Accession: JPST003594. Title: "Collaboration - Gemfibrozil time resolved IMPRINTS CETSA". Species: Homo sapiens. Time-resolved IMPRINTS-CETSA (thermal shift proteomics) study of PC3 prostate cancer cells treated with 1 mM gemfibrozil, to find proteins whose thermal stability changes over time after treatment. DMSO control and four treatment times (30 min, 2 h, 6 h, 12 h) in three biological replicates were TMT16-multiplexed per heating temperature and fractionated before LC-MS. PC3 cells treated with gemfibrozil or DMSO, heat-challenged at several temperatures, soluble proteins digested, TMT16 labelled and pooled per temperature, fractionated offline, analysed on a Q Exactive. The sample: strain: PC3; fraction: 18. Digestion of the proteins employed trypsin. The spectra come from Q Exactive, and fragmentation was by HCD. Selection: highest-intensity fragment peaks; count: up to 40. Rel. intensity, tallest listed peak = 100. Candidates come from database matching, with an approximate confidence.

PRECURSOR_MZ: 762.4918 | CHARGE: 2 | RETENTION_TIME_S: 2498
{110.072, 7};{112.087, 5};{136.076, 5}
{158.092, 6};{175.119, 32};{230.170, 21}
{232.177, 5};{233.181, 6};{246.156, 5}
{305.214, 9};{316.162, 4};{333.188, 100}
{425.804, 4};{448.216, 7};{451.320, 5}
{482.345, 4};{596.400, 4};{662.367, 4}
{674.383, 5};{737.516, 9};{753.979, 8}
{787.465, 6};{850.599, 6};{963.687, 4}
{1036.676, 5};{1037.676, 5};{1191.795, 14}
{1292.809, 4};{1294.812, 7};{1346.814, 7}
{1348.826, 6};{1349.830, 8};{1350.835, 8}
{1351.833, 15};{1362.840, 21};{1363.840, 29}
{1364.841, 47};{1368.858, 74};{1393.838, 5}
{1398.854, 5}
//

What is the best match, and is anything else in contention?
[+304.2071]-K[+304.2071]LILDSAR
P(correct): 0.99
Runners-up: none found

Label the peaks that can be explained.
- 175.12: y1 +R
- 246.16: y2 +A
- 333.19: y3 +S
- 448.22: y4 +D
- 674.38: y6 +IL
- 787.47: y7 +L
- 737.52: b1 +[+304.2071]-K[+304.2071]
- 850.60: b2 +L
- 963.69: b3 +I
- 1191.80: b5 +LD
- 596.40: b5++
- 158.09: y1-NH3
- 316.16: y3-NH3
- 753.98: parent-NH3++
- 112.09: R-NH3 immonium
- 305.21: intact tag

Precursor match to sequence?
Theoretical m/z = 762.4919, thus error = -0.1 ppm.

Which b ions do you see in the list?
b1, b2, b3 and b5.